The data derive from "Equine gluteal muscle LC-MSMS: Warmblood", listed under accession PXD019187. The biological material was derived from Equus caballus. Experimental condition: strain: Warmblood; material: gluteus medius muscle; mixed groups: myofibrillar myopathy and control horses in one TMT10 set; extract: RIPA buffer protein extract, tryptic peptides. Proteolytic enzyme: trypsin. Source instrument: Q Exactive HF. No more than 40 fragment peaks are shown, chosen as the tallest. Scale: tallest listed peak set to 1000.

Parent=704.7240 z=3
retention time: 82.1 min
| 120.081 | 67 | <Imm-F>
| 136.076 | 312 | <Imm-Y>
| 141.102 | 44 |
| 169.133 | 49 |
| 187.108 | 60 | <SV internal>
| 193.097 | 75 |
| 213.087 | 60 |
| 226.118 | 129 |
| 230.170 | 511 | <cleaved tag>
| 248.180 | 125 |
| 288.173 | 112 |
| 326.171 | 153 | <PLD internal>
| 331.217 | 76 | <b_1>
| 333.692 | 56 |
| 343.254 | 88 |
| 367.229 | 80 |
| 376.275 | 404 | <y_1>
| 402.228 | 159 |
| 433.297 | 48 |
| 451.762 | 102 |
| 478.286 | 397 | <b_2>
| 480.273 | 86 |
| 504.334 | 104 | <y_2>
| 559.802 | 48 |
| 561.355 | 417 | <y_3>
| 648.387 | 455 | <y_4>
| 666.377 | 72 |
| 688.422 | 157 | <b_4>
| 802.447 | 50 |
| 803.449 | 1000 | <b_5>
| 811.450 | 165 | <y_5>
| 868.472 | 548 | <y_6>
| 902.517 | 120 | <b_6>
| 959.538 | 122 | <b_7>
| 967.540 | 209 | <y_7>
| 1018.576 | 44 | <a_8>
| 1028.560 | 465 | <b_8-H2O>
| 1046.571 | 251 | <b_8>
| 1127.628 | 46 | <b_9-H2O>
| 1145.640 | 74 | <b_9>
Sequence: (+229.16)-TFPLDVGSVVGYSGQK(+229.16), 99%
Mods: a TMT 6/10/11-plex tag on the N-terminus and a TMT 6/10/11-plex tag on K16
Chemical formula: C91[13C]8H156N20[15N]2O28
Precursor mass error: -7.9 ppm
Share of listed intensity explained: 82%
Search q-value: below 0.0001
Protein match: Prolyl endopeptidase (PREP, A0A9L0R1L6)
Protein positions: 379-394
Precursor neutral mass: 2111.150 Da
Order not fixed by the main ion series: P3-L4